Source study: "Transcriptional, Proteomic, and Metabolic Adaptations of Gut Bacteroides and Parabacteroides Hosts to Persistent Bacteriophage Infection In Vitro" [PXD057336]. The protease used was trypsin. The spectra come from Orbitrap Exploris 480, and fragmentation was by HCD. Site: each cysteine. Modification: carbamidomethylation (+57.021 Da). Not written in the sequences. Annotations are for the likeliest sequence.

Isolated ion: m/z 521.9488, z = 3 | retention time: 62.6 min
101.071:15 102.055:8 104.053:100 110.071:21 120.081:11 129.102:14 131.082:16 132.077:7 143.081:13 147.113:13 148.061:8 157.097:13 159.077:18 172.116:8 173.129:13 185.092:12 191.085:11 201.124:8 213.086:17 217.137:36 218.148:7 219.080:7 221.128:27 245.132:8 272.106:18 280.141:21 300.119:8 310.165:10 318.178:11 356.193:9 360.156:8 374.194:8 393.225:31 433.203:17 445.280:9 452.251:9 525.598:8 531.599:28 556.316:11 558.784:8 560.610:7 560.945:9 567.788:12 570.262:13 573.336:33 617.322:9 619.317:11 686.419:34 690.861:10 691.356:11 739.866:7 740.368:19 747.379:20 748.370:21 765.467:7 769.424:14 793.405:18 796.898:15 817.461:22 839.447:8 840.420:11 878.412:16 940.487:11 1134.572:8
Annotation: {"y1": 147.113, "y2": 218.148, "y4": 445.280, "y5": 573.336, "y6": 686.419, "y7": 817.461, "b2": 143.081, "b3": 280.141, "b4": 393.225, "b6": 619.317, "b6^2": 310.165, "b7": 747.379, "b7^2": 374.194, "b8": 878.412, "y1-H2O": 129.102, "y2-NH3": 201.124, "internal-IQN": 356.193, "immonium Q": 101.071, "immonium E": 102.055, "immonium M": 104.053, "immonium H": 110.071}
Rank 1: AAHLPEQMIQNIAK - 0.99
Modified residues: none; Molecular formula: C68H114N20O20S; Error: +0.4 ppm; Explained intensity: 43%; Backbone bonds with an ion: 10 of 13; Neutral mass: 1562.825 Da